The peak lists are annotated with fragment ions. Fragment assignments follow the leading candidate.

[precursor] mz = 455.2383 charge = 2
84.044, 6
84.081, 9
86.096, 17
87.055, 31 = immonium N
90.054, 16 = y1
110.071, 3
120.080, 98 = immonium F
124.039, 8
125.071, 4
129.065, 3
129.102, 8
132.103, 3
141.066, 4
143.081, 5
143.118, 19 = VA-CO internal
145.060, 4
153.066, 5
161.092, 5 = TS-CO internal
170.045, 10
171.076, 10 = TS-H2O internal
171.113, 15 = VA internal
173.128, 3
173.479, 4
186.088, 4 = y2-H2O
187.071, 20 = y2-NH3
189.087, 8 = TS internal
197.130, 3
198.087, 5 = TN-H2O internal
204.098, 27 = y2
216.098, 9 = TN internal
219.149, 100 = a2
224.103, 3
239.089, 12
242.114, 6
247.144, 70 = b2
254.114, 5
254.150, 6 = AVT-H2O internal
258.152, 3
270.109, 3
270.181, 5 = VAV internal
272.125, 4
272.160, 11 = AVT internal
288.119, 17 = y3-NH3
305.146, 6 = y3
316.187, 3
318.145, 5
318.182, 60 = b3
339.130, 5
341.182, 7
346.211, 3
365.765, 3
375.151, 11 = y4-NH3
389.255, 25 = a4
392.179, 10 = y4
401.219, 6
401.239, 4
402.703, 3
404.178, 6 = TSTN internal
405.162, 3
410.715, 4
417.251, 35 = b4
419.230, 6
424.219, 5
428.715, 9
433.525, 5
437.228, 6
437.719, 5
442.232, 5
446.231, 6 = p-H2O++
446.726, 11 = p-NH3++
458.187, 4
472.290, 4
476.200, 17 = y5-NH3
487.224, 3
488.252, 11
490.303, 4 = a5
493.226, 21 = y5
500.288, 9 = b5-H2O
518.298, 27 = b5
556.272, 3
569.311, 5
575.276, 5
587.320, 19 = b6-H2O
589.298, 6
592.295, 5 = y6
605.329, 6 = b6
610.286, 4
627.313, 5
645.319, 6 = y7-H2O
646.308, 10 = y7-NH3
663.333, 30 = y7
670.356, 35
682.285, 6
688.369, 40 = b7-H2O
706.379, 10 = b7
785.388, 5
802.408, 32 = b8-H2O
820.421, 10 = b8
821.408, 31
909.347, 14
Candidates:
#1 FVAVTSTNA [high, 99%]
Calculated monoisotopic mass: 908.4603 Da; Error: +1.9 ppm; Cleavages seen: 7 of 8; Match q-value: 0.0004; Neutral mass: 908.462 Da; Order taken from the database: F1-V2

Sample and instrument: Species of origin: Homo sapiens. Sample details: run type: fraction series; strain: SK-N-MC expressing HLA-A*02:01; material: cells; health: Ewing sarcoma; treatment: untreated; extract: HLA class I peptides (bb7.2 immunoprecipitation); fraction: 2. The peptides under study were measured in the absence of a protease digestion step. The spectra were recorded on Orbitrap Fusion.